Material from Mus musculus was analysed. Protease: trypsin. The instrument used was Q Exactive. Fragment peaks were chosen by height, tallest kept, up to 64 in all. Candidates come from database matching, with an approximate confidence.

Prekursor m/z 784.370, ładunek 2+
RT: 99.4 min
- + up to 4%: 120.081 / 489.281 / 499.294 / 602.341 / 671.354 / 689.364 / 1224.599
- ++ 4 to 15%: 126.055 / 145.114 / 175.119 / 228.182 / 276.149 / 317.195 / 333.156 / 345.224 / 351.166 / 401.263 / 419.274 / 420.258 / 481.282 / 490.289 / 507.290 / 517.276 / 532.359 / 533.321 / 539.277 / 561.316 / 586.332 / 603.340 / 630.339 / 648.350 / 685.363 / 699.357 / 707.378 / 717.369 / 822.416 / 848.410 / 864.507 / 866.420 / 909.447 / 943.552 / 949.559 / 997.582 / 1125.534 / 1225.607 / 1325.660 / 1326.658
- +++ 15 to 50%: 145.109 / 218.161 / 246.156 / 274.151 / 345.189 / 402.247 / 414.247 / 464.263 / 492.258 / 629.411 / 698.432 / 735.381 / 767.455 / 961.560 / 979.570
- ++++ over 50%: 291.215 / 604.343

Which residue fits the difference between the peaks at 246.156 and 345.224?
The gap amounts to 99.068; the matching residue is valine (V) at residue mass 99.068.

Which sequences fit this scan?
(itraq4)-TVS(ph)FSSMPSEK(itraq4)
Estimated probability: 99%
Close rivals: none close

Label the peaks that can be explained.
604.343 is y4; 291.215 is y1; 145.109 is tag ion; 246.156 is b1; 735.381 is y5; 402.247 is y2-18; 414.247 is b3-98; 218.161 is a1; 420.258 is y2; 507.290 is y3; 717.369 is y5-18; 909.447 is y7; 561.316 is b4-98; 822.416 is y6; 345.224 is b2; 586.332 is y4-18; 1125.534 is y9-98; 1225.607 is y10-98 iso1; 648.350 is b5-98; 866.420 is b7-98; 1224.599 is y10-98; 120.081 is immonium F; 489.281 is y3-18

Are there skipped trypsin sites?
It has none.

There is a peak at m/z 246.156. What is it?
The identity of the m/z 246.156 peak is b1: the first residue (T), charge 1+.